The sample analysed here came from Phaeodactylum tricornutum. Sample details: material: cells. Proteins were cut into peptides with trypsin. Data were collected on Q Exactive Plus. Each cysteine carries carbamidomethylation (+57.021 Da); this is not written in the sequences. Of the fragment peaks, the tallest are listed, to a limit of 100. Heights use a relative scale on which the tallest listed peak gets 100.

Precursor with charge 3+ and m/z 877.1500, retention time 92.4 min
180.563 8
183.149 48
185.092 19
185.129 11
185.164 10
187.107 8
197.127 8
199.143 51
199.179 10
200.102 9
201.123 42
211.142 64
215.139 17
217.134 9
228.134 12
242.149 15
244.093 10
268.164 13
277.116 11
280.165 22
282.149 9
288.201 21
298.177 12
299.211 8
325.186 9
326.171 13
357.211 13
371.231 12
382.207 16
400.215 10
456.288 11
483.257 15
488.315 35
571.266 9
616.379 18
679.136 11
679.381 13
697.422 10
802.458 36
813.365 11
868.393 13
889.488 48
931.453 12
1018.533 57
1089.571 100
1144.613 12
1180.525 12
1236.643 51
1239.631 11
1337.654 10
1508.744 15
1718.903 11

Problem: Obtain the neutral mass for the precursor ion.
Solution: The calculation (m/z − 1.00728) × 3 returns 2628.428 Da.

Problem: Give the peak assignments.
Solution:
* 288.201 = y2
* 488.315 = y4
* 616.379 = y5
* 802.458 = y6
* 889.488 = y7
* 1018.533 = y8
* 1089.571 = y9
* 1236.643 = y10
* 1508.744 = y13
* 1718.903 = y15
* 199.143 = b2
* 456.288 = b5
* 697.422 = b8
* 183.149 = int. PL-CO
* 185.129 = int. AI
* 197.127 = int. IT-H2O
* 201.123 = int. VT
* 211.142 = int. PL
* 215.139 = int. IT
* 228.134 = int. GIG
* 242.149 = int. IGA
* 268.164 = int. PLG
* 357.211 = int. VVTG
* 371.231 = int. VTGI
* 382.207 = int. PLGN
* 483.257 = int. PLGNT

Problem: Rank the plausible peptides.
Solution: VVVTGIGAITPLGNTFAESWQSLLR (confidence 0.99)

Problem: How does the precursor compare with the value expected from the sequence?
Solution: Error +0.2 ppm vs. calculated m/z 877.1498.